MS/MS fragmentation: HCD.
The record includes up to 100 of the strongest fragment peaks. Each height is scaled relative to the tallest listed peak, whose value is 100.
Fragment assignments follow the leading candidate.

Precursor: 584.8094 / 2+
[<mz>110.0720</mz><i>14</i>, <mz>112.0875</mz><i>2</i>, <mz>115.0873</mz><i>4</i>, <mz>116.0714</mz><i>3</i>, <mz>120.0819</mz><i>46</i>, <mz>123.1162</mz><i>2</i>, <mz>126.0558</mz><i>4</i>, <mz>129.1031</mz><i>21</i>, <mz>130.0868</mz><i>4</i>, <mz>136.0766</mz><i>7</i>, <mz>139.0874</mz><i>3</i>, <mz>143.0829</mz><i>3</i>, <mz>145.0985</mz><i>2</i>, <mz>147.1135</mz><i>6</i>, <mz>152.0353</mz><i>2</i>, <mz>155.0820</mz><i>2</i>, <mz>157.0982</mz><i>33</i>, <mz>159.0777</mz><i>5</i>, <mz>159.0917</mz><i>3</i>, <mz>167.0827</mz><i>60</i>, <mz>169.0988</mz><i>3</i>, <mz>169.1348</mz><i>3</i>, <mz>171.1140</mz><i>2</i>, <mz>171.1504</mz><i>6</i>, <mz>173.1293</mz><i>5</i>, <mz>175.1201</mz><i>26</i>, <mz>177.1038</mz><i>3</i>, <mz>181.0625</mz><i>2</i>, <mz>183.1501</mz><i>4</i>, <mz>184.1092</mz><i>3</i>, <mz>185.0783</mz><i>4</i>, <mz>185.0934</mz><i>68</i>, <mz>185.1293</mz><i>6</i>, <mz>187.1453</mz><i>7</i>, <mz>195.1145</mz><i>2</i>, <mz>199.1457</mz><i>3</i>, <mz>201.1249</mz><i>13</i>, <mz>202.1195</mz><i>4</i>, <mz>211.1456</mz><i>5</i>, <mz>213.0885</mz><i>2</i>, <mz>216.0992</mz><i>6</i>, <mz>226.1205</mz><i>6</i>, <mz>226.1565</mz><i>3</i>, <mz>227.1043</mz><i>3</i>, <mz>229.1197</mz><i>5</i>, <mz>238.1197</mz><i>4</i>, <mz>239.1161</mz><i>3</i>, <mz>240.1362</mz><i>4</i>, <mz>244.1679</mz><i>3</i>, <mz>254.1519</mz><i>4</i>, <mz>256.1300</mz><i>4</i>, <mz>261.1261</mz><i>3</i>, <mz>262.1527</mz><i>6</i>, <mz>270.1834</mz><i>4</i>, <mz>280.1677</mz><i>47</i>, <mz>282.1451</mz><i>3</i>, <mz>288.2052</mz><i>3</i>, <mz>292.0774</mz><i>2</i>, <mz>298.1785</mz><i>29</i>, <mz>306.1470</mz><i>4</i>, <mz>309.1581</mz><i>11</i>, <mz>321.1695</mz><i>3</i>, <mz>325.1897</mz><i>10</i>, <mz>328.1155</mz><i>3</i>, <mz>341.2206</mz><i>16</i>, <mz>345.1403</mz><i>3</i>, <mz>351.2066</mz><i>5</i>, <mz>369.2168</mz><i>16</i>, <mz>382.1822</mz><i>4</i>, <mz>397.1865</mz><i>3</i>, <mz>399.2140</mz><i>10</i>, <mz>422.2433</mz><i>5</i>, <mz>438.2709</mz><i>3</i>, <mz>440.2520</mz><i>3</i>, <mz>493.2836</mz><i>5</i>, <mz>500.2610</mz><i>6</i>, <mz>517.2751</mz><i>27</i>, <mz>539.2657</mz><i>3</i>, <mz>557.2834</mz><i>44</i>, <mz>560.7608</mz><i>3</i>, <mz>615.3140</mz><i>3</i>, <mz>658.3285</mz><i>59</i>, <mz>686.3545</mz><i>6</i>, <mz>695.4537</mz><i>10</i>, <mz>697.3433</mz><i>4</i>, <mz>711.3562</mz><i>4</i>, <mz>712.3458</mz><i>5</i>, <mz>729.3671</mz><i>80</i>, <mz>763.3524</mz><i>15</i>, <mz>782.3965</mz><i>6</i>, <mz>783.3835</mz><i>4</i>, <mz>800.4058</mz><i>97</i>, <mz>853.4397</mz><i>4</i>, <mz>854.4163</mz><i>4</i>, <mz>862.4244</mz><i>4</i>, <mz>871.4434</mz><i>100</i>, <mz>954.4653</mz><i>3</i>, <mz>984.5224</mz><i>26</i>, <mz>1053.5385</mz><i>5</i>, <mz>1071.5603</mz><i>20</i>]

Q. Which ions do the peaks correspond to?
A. 175.1201 (y1); 262.1527 (y2); 399.2140 (y3); 500.2610 (y4); 557.2834 (y5); 658.3285 (y6); 729.3671 (y7); 800.4058 (y8); 871.4434 (y9); 984.5224 (y10); 1071.5603 (y11); 185.0934 (b2); 298.1785 (b3); 369.2168 (b4); 440.2520 (b5); 382.1822 (y3-17); 711.3562 (y7-18); 712.3458 (y7-17); 782.3965 (y8-18); 783.3835 (y8-17); 853.4397 (y9-18); 854.4163 (y9-17); 167.0827 (b2-18); 280.1677 (b3-18); 351.2066 (b4-18); 422.2433 (b5-18); 493.2836 (b6-18); 157.0982 (a2); 270.1834 (a3); 341.2206 (a4); 115.0873 (internal AA-28); 143.0829 (internal AA); 159.0777 (internal TG); 173.1293 (internal SI-28); 185.1293 (internal IA); 201.1249 (internal SI); 239.1161 (internal TH); 397.1865 (internal TGTH); 110.0720 (imm(H)); 112.0875 (imm(R-17))

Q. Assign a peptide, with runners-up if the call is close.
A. PSIAAATGTHSR
Confidence in the match: high, 99%

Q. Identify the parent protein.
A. Angiomotin-like protein 1 (AMOTL1, Q8IY63), residues 795 to 806.

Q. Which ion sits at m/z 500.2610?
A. The ion at m/z 500.2610 is y4, corresponding to the last 4 residues (THSR), charge 1+.

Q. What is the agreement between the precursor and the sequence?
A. Since the calculated m/z is 584.8071, the error works out to +3.9 ppm.